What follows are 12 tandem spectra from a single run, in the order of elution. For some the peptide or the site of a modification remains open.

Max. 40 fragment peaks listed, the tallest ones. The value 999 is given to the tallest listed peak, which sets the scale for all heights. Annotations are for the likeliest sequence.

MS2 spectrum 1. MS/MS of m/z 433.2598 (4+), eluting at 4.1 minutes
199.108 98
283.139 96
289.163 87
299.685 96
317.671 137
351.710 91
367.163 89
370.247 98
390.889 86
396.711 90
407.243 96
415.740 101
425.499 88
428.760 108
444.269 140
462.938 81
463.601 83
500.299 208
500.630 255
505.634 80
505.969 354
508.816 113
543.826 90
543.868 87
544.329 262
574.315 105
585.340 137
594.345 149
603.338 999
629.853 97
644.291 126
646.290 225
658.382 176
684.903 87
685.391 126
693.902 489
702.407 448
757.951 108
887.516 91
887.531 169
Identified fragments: 199.108 [b2-NH3], 351.710 [y6^2+], 407.243 [y7-NH3^2+], 428.760 [precursor-H2O^4+], 444.269 [y8^2+], 462.938 [y14^3+], 505.634 [y15^3+], 543.826 [y10^2+], 585.340 [y11-H2O^2+], 594.345 [y11^2+], 603.338 [y5], 658.382 [y13^2+], 684.903 [y14-H2O^2+], 685.391 [y6-NH3], 693.902 [y14^2+], 702.407 [y6], 757.951 [y15^2+], 887.516 [y8]
Assignment: SKKAGATAKGKVGGRWK
Probability correct: 0.99
Chemical formula: C76H132N26O20
Bond coverage: 8 of 16
Taxon: Mus musculus

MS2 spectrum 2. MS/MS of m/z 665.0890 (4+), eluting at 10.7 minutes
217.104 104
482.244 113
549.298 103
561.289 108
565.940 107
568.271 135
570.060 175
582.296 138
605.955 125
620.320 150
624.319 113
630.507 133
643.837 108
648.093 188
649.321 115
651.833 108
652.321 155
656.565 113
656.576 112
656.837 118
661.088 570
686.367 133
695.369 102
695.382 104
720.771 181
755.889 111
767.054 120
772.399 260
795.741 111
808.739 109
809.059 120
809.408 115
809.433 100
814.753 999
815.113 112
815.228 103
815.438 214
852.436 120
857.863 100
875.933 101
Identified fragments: 482.244 [b9^2+], 568.271 [b6-NH3], 695.369 [y6], 695.382 [b7-H2O], 795.741 [y21^3+], 814.753 [y22^3+]
Assignment: SQGAQLKSYGQQKSQQQSSFSQVK
Probability correct: 0.60

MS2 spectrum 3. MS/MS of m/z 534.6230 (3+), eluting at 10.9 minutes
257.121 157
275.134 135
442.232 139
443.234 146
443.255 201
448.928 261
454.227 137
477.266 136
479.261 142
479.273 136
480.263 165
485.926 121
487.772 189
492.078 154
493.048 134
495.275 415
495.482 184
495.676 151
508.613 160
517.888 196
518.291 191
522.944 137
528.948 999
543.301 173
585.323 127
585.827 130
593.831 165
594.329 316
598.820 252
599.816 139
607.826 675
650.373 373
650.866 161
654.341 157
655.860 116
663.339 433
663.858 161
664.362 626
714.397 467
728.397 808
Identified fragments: 275.134 [y2], 443.234 [b5], 479.261 [b9^2+], 528.948 [precursor-NH3^3+], 543.301 [b10^2+], 598.820 [b11-H2O^2+], 607.826 [b11^2+], 655.860 [b12-NH3^2+], 664.362 [b12^2+], 728.397 [b13^2+]
Assignment: RAGSALNRMKELQQ
Probability correct: 0.90
Chemical formula: C65H116N24O21S
Bond coverage: 6 of 13
Taxon: Mus musculus

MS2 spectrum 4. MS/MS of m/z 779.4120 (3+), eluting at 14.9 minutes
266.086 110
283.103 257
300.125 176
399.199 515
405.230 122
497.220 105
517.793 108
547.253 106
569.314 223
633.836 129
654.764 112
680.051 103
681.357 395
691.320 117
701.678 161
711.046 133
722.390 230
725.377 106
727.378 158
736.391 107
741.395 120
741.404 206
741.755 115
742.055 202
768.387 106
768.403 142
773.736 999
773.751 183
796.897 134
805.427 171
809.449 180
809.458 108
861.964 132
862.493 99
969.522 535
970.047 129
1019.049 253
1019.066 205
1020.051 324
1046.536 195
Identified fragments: 283.103 [b3-NH3], 300.125 [b3], 399.199 [b4], 405.230 [y7^2+], 569.314 [y10^2+], 633.836 [y11^2+], 681.357 [y6], 722.390 [y19^3+], 727.378 [b7], 741.395 [y13^2+], 773.736 [precursor-NH3^3+], 805.427 [y14^2+], 809.449 [y7], 861.964 [y15^2+], 969.522 [y17^2+], 1019.049 [y18^2+]
Assignment: NGQVSQLKSQESQIKSYGQVK
Probability correct: 0.90
Chemical formula: C99H166N30O35
Bond coverage: 10 of 20

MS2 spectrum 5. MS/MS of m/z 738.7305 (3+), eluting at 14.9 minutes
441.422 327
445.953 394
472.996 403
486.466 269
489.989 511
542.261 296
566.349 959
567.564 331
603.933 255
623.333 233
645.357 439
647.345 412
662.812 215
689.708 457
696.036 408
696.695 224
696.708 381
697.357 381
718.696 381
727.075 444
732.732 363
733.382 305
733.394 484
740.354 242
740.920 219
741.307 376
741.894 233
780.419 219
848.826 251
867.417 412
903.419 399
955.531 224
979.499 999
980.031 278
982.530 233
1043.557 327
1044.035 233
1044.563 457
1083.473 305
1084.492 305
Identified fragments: 542.261 [y9^2+], 566.349 [b9^2+], 662.812 [y11^2+], 696.036 [y17^3+], 732.732 [precursor-H2O^3+], 780.419 [b13-H2O^2+], 867.417 [y7], 979.499 [y16^2+], 1043.557 [y17^2+]
Assignment: KKTKEKFLQSEETVRESF
Probability correct: 0.90
Chemical formula: C98H160N26O32
Bond coverage: 5 of 17
Taxon: Mus musculus

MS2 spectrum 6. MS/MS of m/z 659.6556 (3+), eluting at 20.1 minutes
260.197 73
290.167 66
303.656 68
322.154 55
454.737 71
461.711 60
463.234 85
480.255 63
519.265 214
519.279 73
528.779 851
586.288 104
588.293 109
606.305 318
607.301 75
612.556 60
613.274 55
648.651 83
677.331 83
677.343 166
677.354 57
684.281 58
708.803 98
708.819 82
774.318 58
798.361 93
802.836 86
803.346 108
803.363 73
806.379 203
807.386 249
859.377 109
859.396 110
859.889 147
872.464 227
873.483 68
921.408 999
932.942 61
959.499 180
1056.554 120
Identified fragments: 260.197 [y2], 303.656 [b5^2+], 480.255 [y9^2+], 519.265 [b4], 528.779 [y10^2+], 586.288 [y11^2+], 588.293 [b5-H2O], 606.305 [b5], 677.331 [b6], 708.803 [b13^2+], 774.318 [b14^2+], 802.836 [b15^2+], 806.379 [b7], 859.377 [b16^2+], 872.464 [y8], 921.408 [b8], 959.499 [y9], 1056.554 [y10]
Assignment: RFSQSAEDPSSSHMGIKI
Probability correct: 0.99
Chemical formula: C83H133N25O29S
Bond coverage: 11 of 17
Taxon: Mus musculus

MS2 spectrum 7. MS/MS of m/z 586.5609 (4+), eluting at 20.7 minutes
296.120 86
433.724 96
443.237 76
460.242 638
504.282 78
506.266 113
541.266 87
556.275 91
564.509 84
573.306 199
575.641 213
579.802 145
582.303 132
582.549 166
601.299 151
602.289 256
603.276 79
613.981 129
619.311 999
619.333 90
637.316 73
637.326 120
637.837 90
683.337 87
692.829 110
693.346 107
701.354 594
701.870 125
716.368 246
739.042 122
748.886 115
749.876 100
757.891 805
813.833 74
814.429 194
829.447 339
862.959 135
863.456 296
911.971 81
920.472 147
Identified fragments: 460.242 [y4], 504.282 [b4], 575.641 [y15^3+], 579.802 [y10^2+], 582.303 [precursor-NH3^4+], 582.549 [precursor-NH3^4+ 13C], 601.299 [b5-H2O], 602.289 [b5-NH3], 613.981 [y16^3+], 619.311 [b5], 637.316 [y11^2+], 692.829 [y12-NH3^2+], 701.354 [y12^2+], 716.368 [b6], 739.042 [y19^3+], 748.886 [y13-H2O^2+], 757.891 [y13^2+], 814.429 [y14^2+], 829.447 [b7], 862.959 [y15^2+], 911.971 [y16-NH3^2+], 920.472 [y16^2+]
Assignment: KDLFDPIIQDRHGGYKPTDK
Probability correct: 0.90
Chemical formula: C105H163N29O32
Bond coverage: 9 of 19
Taxon: Mus musculus

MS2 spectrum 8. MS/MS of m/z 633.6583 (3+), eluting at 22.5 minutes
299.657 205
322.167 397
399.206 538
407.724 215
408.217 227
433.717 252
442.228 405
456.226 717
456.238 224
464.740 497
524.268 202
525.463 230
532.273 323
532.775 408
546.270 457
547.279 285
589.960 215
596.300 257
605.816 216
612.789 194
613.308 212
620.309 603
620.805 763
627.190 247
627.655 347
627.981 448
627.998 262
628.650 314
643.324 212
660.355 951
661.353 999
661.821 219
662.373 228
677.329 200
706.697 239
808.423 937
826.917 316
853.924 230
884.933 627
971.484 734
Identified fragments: 322.167 [b5-NH3^2+], 399.206 [b7-NH3^2+], 407.724 [b7^2+], 456.226 [b8-NH3^2+], 464.740 [b8^2+], 546.270 [b9^2+], 620.309 [y12^2+], 620.805 [y12^2+ 13C], 627.655 [precursor-H2O^3+], 627.981 [precursor-NH3^3+], 643.324 [b5-NH3], 660.355 [b5], 661.353 [y7], 661.821 [b11-NH3^2+], 677.329 [y13^2+], 808.423 [y8], 826.917 [b15^2+], 971.484 [y9]
Assignment: RKNFNPGNYFTKGGADL
Probability correct: 0.90
Chemical formula: C85H127N25O25
Bond coverage: 7 of 16
Taxon: Mus musculus

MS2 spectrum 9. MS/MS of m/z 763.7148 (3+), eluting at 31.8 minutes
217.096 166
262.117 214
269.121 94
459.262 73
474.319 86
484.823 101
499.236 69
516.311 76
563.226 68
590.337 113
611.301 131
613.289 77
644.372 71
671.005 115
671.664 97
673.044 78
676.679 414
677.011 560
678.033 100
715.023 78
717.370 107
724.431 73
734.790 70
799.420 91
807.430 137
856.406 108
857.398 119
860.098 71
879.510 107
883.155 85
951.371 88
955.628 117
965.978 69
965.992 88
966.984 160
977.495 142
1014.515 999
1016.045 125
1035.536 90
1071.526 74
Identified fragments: 262.117 [b2], 269.121 [int(NPG)], 516.311 [y5], 644.372 [y6], 807.430 [y7], 965.992 [y18^2+], 1014.515 [y19^2+], 1035.536 [y9], 1071.526 [y20^2+]
Assignment: FNPGNYFTKGGADLYQAQLKG
Probability correct: 0.90
Chemical formula: C105H153N27O31
Bond coverage: 7 of 20
Taxon: Mus musculus

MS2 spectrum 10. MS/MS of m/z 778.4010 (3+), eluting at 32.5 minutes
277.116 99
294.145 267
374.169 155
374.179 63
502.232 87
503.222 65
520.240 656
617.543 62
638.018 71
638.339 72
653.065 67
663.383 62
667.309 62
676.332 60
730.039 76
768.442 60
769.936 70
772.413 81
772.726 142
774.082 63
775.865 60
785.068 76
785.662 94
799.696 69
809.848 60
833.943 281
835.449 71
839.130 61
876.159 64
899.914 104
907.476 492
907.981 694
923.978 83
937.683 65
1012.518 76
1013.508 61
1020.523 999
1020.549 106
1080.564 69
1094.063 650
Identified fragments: 277.116 [y2-NH3], 294.145 [y2], 374.169 [int(EFP)], 502.232 [y4-H2O], 520.240 [y4], 663.383 [b6], 667.309 [y5], 772.726 [precursor-NH3^3+], 833.943 [b15^2+], 907.476 [b16^2+], 907.981 [b16^2+ 13C], 1020.523 [b18^2+], 1094.063 [b19^2+]
Assignment: SGVYKKLTGKDVNFEFPEFQ
Probability correct: 0.90
Chemical formula: C109H161N25O32
Bond coverage: 5 of 19
Taxon: Mus musculus

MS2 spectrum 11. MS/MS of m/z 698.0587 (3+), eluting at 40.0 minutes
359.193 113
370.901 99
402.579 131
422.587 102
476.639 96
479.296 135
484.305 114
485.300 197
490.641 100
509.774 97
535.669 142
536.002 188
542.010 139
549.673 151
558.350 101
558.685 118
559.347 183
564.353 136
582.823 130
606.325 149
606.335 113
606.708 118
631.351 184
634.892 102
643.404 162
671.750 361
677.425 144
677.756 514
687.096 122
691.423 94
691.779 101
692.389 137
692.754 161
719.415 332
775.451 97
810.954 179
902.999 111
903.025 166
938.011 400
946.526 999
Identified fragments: 359.193 [b4], 509.774 [b9^2+], 606.325 [y5], 631.351 [y16^3+], 692.389 [precursor-NH3^3+], 719.415 [y6], 775.451 [b7], 810.954 [y13^2+], 902.999 [y15^2+], 938.011 [y16-NH3^2+], 946.526 [y16^2+]
Assignment: TVSALFRENLNKLMTNLK
Probability correct: 0.90
Chemical formula: C92H158N26O27S
Bond coverage: 8 of 17
Taxon: Mus musculus

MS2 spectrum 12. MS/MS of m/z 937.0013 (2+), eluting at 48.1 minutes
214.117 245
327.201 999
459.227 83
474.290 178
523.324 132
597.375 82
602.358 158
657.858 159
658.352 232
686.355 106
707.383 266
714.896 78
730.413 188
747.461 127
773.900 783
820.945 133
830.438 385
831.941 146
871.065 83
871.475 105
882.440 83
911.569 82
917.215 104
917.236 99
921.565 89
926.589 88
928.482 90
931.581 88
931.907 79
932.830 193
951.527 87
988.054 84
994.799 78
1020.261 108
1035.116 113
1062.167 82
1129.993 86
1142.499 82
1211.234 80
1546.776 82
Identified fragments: 214.117 [b2], 327.201 [b3], 474.290 [y4], 523.324 [b5], 602.358 [y5], 730.413 [y6], 773.900 [y13^2+], 820.945 [b14^2+], 830.438 [y14^2+], 871.475 [y15-NH3^2+], 882.440 [b8-NH3], 928.482 [precursor-NH3^2+], 1546.776 [y13]
Assignment: NVLPVFDNLMQQKLVD
Probability correct: 0.90
Chemical formula: C84H137N21O25S
Bond coverage: 7 of 15

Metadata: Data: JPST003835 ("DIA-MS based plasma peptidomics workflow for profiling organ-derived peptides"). Sample source (organism): Mus musculus. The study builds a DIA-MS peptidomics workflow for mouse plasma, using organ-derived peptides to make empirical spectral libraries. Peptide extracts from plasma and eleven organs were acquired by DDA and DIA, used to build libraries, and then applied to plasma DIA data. Experimental condition: material: muscle; extract: endogenous peptide extract. Proteolytic digestion was not part of the sample preparation. Data acquired on timsTOF HT.